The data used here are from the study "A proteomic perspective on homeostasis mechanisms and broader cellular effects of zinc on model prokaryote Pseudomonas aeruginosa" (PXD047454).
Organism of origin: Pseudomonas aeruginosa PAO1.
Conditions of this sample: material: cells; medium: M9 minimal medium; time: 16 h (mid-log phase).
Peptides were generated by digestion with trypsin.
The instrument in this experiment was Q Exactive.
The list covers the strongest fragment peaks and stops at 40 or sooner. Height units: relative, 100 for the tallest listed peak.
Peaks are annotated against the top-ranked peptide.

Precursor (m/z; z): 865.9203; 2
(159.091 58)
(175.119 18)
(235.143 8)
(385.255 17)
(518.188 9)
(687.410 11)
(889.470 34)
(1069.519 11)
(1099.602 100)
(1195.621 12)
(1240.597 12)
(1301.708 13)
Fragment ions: y1 175.12, y6 687.41, y8 889.47, y10 1099.60, b4 518.19, y11-H2O 1195.62, imm. W 159.09
Best hit: DEWSNPISDSALLQR
Estimated confidence: fairly confident
Mods: none
Chemical formula: C74H115N21O27
Error: -0.6 ppm
Bonds covered: 5 of 14
Source protein: Probable serine protease (PA3535, Q9HY75)
Residues: 387-401
Protein's organism: Pseudomonas aeruginosa